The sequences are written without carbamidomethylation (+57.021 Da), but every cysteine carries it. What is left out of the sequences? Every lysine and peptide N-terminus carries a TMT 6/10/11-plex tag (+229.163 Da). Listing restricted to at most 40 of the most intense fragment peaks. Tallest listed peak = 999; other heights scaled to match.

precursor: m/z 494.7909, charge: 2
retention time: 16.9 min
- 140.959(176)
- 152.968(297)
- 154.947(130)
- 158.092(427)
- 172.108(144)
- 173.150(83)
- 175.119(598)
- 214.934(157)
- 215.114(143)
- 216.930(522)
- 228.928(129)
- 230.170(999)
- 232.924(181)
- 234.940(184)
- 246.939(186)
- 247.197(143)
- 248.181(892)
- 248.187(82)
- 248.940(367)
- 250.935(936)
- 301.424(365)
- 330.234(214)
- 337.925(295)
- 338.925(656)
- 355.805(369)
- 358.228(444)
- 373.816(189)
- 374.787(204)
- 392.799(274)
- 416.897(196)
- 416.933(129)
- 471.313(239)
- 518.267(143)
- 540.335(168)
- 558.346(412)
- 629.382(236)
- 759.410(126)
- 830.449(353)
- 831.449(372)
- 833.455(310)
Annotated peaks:
175.12 y1 +R
518.27 y5
358.23 b1 +Q
471.31 b2 +I
558.35 b3 +S
629.38 b4 +A
158.09 y1-NH3
215.11 y2-NH3
540.34 b3-H2O
330.23 a1
230.17 whole tag
Ranking:
1. QISAQGR (99%)
Calculated monoisotopic mass: 987.5664 Da
Mass error: +0.8 ppm
Backbone bonds with an ion: 5 of 6
Measured neutral mass: 987.567 Da
Order not fixed by the main ion series: Q5-G6

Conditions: Origin (species): Mus musculus. Conditions of this sample: run type: fraction series; material: hippocampus; time: 12 months of age; extract: RIPA-insoluble fraction (8 M urea, 2% SDS); tmt mix: wild type and N40K transgenic; fraction: 35. Digested with trypsin. Data were collected with HCD fragmentation on Q Exactive HF.